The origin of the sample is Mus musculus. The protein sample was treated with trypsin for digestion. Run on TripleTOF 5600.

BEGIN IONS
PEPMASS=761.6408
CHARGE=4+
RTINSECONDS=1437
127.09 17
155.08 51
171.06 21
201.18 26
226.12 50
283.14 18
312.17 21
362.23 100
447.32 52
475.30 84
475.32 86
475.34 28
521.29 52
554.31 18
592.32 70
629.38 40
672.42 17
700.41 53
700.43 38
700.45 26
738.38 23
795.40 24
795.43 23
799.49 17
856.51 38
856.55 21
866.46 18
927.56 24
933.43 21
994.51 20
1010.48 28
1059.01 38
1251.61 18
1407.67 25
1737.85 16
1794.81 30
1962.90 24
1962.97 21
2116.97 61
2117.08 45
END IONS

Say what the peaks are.
554.31 y6
738.38 y8 +PS
795.40 y9 +G
866.46 y10 +A
994.51 y12 +GA
1251.61 y15 +GEA
1737.85 y20
933.43 y22++ +AG
1962.97 y23 +P
1010.48 y24++ +G
1059.01 y25++ +P
362.23 b1 +[+304.2054]-G
475.32 b2 +I
629.38 b4 +PG
700.43 b5 +A
799.49 b6 +V
856.51 b7 +G
927.56 b8 +A
312.17 y3-NH3
447.32 a2
127.09 internal-PG-CO
155.08 internal-PG
226.12 internal-PGA
283.14 internal-GAPG

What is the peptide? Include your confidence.
1. [+304.2054]-GIPGAVGAPGPAGASGDRGEAGAAGPSGPAGPR (99%)

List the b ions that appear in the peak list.
b1, b2, b4, b5, b6, b7 and b8.